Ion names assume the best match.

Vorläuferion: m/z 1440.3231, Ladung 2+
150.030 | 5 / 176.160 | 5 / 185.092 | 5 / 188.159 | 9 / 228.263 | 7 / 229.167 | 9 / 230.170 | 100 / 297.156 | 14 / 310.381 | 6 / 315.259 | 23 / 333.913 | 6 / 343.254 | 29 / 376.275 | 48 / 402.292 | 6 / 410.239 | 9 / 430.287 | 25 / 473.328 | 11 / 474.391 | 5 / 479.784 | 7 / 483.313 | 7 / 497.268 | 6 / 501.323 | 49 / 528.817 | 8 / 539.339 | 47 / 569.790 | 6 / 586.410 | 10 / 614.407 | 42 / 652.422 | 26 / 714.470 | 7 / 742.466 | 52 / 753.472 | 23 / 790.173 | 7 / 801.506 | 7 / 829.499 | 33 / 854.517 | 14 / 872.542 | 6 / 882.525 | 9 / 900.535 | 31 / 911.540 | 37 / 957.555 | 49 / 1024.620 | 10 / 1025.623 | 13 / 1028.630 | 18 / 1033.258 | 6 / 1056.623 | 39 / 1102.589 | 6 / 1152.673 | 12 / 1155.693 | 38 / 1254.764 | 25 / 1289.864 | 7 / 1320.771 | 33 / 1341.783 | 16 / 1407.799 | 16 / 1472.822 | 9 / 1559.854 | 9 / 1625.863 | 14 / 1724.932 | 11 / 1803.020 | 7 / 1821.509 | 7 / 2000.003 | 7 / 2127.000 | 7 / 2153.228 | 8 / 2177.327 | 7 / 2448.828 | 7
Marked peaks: 185.092: int SP, 230.170: intact tag, 297.156: int PAQ, 315.259: a1, 343.254: b1, 376.275: y1, 402.292: a2, 410.239: int PAQL, 430.287: b2, 473.328: a3, 483.313: b3-18, 501.323: b3, 539.339: y2, 586.410: a4, 614.407: b4, 652.422: y3, 714.470: a5, 742.466: b5, 753.472: y4, 801.506: a6, 829.499: b6, 854.517: y5, 872.542: a7, 882.525: b7-18, 900.535: b7, 911.540: y6, 957.555: b8, 1024.620: y7, 1028.630: a9, 1056.623: b9, 1152.673: y8, 1155.693: b10, 1254.764: b11, 1320.771: y10, 1341.783: b12, 1407.799: y11, 1472.822: b13, 1559.854: b14, 1625.863: y13, 1724.932: y14
Top candidate: (+229.16)-ISALQSAGVVVSMSPAQLGTTIYK(+229.16), near certain
Modified residues: a TMT 6/10/11-plex tag on the N-terminus and a TMT 6/10/11-plex tag on K24
Elemental formula: C123[13C]8H221N29[15N]2O38S
Theoretical neutral mass: 2878.6244 Da
Explained intensity: 85%
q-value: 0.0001
Measured neutral mass: 2878.632 Da
Residues whose order the peaks leave open: P15-A16

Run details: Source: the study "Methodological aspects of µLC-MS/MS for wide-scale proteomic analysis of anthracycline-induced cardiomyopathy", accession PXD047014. Source organism: Oryctolagus cuniculus. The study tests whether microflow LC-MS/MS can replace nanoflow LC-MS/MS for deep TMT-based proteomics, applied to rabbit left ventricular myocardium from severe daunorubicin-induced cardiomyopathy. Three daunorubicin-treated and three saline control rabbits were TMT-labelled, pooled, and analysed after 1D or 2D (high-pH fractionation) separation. The sample: strain: New Zealand White; material: left ventricular myocardium; tmt channels: daunorubicin-treated and saline control, 3 animals each. The protease used was trypsin. The measurements used Q Exactive as the mass spectrometer and HCD for fragmentation.